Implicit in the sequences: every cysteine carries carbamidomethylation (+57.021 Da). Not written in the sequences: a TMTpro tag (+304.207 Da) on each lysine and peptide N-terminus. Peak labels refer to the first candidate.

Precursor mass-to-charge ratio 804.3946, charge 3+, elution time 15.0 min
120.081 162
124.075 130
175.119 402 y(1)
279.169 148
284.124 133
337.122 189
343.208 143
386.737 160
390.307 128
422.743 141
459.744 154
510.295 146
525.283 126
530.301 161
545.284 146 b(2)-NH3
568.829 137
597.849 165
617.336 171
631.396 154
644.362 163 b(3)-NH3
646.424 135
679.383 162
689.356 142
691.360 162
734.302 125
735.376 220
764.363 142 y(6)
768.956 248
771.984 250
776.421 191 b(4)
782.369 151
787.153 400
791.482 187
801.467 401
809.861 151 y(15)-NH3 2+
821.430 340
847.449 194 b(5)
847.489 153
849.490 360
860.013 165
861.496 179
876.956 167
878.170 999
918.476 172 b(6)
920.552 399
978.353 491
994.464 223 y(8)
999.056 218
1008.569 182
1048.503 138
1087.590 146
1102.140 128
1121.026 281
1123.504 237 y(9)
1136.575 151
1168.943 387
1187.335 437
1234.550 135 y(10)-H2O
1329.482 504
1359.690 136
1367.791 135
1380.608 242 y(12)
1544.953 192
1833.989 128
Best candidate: EQVDAALGAEEMVEMLTDR
Probability correct: 90%
Modifications: only the fixed ones
Calculated monoisotopic mass: 2410.1681 Da
Precursor error: -2.5 ppm
Bonds covered: 8 of 18
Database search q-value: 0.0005
Observed mass: 2410.162 Da

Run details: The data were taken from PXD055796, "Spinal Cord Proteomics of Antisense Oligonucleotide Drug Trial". The sample is from Homo sapiens. Recorded for this sample: run type: fraction series; material: spinal cord tissue; extract: high-pH reversed-phase peptide fraction; fraction: 49. Proteins were digested with trypsin. Instrument: Orbitrap Astral; fragmentation: HCD.